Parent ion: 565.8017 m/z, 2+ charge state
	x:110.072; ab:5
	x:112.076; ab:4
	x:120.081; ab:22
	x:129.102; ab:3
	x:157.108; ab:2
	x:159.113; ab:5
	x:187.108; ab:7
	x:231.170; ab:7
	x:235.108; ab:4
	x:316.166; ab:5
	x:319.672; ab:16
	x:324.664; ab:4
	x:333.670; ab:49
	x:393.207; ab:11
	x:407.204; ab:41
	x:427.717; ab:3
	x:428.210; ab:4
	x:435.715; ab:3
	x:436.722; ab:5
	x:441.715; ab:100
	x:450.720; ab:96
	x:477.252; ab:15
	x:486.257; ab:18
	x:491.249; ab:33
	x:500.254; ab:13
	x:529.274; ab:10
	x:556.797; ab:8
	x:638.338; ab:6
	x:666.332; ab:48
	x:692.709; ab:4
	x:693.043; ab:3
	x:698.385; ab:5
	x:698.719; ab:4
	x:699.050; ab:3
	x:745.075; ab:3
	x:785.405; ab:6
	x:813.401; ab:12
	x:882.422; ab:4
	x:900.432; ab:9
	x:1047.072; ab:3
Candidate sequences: {"RPSTSHFSVL": 0.99}
Modified residues: none | Formula: C50H79N15O15 | Calculated monoisotopic mass: 1129.5880 Da | Precursor error: +0.7 ppm | Cleavages seen: 5 of 9 | Order not fixed by the main ion series: R1-S5
Ion assignments: immonium H (110.072), immonium F (120.081), int(SV-CO) (159.113), int(SV) (187.108), y2 (231.170), int(FS) (235.108), b6-H2O++ (324.664), b6++ (333.670), b7++ (407.204), b8-H2O++ (441.715), b8++ (450.720), b9-H2O++ (491.249), b9++ (500.254), b5 (529.274), precursor-H2O++ (556.797), a6 (638.338), b6 (666.332), a7 (785.405), b7 (813.401), b8-H2O (882.422), b8 (900.432)

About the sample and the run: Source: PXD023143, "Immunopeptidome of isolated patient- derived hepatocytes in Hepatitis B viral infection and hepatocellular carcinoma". The analysed material came from Homo sapiens. Experimental condition: extract: HLA-I bound peptides (immunoprecipitation). Measurement was carried out with no protease digestion. Spectra from Orbitrap Fusion Lumos, fragmentation method HCD.